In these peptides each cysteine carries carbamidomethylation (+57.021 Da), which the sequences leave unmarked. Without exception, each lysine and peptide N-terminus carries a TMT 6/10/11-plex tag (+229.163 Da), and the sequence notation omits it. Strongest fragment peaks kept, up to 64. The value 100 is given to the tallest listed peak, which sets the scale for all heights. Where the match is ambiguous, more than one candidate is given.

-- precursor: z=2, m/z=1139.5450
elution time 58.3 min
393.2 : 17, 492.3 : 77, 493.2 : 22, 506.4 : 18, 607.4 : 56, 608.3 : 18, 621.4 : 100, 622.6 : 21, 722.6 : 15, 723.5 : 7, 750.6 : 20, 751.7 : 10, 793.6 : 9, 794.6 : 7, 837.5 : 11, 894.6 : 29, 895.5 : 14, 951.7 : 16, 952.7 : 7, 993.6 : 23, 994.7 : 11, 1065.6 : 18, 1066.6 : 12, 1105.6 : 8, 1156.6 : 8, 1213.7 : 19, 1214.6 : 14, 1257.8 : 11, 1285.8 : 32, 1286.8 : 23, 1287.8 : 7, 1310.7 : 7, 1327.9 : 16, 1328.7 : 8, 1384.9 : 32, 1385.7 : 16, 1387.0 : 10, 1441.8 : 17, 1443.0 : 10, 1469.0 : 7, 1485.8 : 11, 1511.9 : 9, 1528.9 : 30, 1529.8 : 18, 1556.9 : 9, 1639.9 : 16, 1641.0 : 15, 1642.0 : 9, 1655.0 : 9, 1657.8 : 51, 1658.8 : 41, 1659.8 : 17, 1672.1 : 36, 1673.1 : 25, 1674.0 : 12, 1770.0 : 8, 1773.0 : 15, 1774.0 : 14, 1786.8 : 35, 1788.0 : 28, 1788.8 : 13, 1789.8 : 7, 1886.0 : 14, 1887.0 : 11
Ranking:
#1 YLDESNNGYVTADDFAVR (prob. 0.99)
Modifications: only the fixed ones | Bonds covered: 14 of 17 | From protein: EF-hand domain-containing protein (PECAL_1P29220, A0A8J2WUT0) | Protein positions: 33-50 | Organism: Pelagomonas calceolata | Stretches of unproven order: F15-R18
Annotation: 621.4 b3, 492.3 y4, 607.4 y5, 1657.8 y15, 1658.8 y15 iso1, 1672.1 b13, 1786.8 b14, 1384.9 b10, 1285.8 b9, 1528.9 y14, 894.6 y8, 1788.0 b14 iso1, 1673.1 b13 iso1, 1286.8 b9 iso1, 993.6 y9, 493.2 y4 iso1, 622.6 b3 iso1, 750.6 b4, 1213.7 y11, 506.4 b2, 608.3 y5 iso1, 1065.6 b7, 1529.8 y14 iso1, 393.2 b1, 1441.8 y13, 951.7 b6, 1327.9 y12, 1639.9 y15-H2O, 1385.7 b10 iso1, 1773.0 y16, 1641.0 y15-H2O iso1, 722.6 y6, 1886.0 y17, 895.5 y8 iso1, 1774.0 y16 iso1, 1214.6 y11 iso1, 1066.6 b7 iso1, 1485.8 b11, 837.5 b5, 994.7 y9 iso1, 1887.0 y17 iso1, 751.7 b4 iso1, 1443.0 y13 iso1, 793.6 y7, 1556.9 b12, 1770.0 b14-NH3, 1328.7 y12 iso1, 1105.6 b8-NH3, 1156.6 y10, 723.5 y6 iso1, 952.7 b6 iso1, 1469.0 b11-NH3, 1310.7 y12-NH3

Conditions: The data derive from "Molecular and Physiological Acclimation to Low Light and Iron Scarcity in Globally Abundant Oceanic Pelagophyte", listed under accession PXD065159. The sample was taken from Pelagomonas calceolata. Sample details: strain: CCMP1756; material: cells; medium: Aquil synthetic seawater; mixed conditions: iron replete, deplete and resupply at high and low light, day and night, plus pooled reference; fraction: 3. Enzyme used for proteolysis: trypsin. These are CID spectra acquired on LTQ Orbitrap Velos. The fragment scans are low resolution (about ±0.5 m/z).